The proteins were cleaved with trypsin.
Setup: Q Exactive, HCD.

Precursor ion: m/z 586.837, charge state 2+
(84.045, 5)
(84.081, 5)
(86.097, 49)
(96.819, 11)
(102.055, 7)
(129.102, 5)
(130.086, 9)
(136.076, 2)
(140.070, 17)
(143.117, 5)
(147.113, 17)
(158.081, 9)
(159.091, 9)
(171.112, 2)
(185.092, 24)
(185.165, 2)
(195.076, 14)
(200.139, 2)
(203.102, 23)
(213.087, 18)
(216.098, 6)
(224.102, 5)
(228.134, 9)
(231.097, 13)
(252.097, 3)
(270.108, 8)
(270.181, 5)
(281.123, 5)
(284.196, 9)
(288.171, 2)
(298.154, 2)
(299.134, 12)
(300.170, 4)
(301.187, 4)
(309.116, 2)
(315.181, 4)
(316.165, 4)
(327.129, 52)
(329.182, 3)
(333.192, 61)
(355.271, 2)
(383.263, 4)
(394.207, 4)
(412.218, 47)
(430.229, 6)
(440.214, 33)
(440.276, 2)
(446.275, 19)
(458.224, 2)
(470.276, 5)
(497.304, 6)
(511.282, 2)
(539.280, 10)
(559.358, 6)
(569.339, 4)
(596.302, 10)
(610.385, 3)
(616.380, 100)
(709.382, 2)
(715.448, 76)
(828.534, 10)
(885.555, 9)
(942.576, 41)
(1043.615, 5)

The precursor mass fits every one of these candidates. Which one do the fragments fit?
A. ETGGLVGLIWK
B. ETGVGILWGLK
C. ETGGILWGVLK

A - ETGGLVGLIWK.

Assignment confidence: 0.99
What each peak is:
mz,ion
84.05,immonium E-H2O
84.08,immonium K-NH3
86.10,immonium L/I
102.06,a1+
129.10,y1-H2O+
130.09,y1-NH3+
143.12,int GL-CO
147.11,y1+
159.09,immonium W
171.11,int GL
203.10,a2+
213.09,b2-H2O+
216.10,int TGG
228.13,int GGL
231.10,b2+
270.11,b3-H2O+
270.18,int GLV
284.20,int GLI
300.17,int IW
315.18,y2-H2O+
316.17,y2-NH3+
327.13,b4-H2O+
329.18,int TGGL
333.19,y2+
383.26,int LVGL
430.23,a5+
440.21,b5-H2O+
446.28,y3+
458.22,b5+
470.28,int GLIW
539.28,b6-H2O+
559.36,y4+
596.30,b7-H2O+
616.38,y5+
709.38,b8-H2O+
715.45,y6+
828.53,y7+
885.56,y8+
942.58,y9+
1043.62,y10+